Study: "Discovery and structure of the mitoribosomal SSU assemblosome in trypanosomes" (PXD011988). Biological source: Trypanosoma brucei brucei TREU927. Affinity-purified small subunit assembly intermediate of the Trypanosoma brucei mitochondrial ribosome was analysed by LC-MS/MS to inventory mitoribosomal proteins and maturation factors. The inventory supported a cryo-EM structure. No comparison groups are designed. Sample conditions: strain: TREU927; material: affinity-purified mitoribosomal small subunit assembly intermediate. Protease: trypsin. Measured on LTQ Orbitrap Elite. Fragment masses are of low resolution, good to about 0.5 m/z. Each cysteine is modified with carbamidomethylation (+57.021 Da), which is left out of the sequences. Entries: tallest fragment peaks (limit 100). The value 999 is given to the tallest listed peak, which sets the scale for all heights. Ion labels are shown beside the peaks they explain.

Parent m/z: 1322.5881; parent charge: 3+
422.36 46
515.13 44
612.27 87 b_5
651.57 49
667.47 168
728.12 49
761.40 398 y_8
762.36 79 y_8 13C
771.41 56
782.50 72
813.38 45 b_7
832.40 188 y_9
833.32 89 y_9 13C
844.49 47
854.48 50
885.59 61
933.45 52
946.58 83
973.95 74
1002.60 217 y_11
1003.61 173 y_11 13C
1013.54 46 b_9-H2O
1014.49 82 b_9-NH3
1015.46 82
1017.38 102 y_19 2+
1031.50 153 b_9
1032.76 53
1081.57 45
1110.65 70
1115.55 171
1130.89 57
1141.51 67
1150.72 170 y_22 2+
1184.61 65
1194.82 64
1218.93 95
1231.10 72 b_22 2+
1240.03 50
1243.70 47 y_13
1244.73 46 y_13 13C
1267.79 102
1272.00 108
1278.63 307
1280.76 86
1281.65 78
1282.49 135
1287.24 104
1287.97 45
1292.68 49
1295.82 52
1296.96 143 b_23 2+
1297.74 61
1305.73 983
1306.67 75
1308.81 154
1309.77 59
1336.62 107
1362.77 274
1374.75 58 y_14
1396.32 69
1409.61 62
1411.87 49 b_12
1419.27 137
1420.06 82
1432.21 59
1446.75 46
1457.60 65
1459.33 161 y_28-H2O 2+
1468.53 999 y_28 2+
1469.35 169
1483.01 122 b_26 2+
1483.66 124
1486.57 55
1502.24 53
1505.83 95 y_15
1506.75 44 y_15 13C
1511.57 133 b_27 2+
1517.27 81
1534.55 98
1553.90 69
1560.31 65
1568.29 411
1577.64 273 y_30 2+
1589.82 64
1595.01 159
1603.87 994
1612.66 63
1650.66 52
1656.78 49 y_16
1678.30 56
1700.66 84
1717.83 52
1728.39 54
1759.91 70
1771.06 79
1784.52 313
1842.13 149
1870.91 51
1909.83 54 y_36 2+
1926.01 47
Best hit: FHDLVSNSMPWPPGTAPVSCEEMMLQGLAPGTCGGGR with a sodium ion in place of a proton (+21.982 Da); the site is not settled
Match probability: 40%